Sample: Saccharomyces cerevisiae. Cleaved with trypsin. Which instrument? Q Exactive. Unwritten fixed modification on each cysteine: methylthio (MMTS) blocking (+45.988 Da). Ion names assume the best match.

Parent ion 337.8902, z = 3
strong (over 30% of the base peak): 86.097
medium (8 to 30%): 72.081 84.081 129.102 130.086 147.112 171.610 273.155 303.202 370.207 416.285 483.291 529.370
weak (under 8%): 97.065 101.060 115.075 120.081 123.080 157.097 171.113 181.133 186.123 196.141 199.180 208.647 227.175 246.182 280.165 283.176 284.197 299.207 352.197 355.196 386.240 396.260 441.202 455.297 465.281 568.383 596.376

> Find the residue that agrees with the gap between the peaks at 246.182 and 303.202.
The interval measures 57.020 and matches glycine (G), residue mass 57.021.

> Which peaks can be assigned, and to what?
y1 at 147.11, y2 at 246.18, y3 at 303.20, y4 at 416.29, y4²⁺ at 208.65, y5 at 529.37, b2 at 186.12, b3 at 273.16, b4 at 370.21, b5 at 483.29, b6 at 596.38, y1-H2O at 129.10, y1-NH3 at 130.09, b4-H2O at 352.20, b5-H2O at 465.28, a5 at 455.30, a6 at 568.38, int GV at 157.10, int IG at 171.11, int LL-CO at 199.18, int LL at 227.18, int LIG at 284.20, int GSPL at 355.20, immonium V at 72.08, immonium K-NH3 at 84.08, immonium L/I at 86.10

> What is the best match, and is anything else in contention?
1. KGSPLLIGVK | 99%

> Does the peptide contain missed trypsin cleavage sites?
Total missed: 1 (after K1).

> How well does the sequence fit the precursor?
Using the theoretical m/z of 337.8902, one obtains an error of 0.0 ppm.